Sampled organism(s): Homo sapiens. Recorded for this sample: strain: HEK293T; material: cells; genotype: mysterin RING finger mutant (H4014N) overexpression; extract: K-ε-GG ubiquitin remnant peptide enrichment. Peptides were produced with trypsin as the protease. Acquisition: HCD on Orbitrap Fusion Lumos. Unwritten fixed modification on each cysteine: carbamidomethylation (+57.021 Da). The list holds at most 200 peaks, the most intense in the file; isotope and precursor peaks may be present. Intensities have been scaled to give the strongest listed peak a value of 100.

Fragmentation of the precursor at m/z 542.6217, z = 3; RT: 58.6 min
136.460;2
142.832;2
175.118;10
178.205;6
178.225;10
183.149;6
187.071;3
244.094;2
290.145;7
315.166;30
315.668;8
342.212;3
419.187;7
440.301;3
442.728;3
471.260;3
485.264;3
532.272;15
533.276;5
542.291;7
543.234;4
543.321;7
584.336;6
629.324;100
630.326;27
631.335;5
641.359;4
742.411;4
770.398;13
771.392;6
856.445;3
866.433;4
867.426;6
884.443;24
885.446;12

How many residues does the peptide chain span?
The peptide is 13 residues long.

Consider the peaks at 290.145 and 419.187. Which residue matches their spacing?
They sit 129.042 apart, and that matches glutamate (E) (residue mass 129.043).

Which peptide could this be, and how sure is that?
VK[+114.0429]ELGENLPIEDR
Confidence in the match: 0.99

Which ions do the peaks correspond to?
y1 175.118, GE internal 187.071, EN internal 244.094, y2 290.145, y5(2+) 315.166, y5(2+) 13C 315.668, b2 342.212, y3 419.187, b7(2+) 442.728, b3 471.260, y4 532.272, y4 13C 533.276, K[+114.0429]ELG internal 542.291, b4 584.336, y5 629.324, y5 13C 630.326, y5 13C2 631.335, b5 641.359, y6 742.411, b6 770.398, y7 856.445, b7-H2O 866.433, b7-NH3 867.426, b7 884.443, b7 13C 885.446

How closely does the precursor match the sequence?
Calculation gives m/z 542.6213, hence an error of +0.8 ppm.

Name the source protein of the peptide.
Serine/threonine-protein phosphatase 2A 65 kDa regulatory subunit A beta isoform (PPP2R1B, P30154), residues 318 to 330.

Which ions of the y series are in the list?
y1, y2, y3, y4, y5, y6 and y7.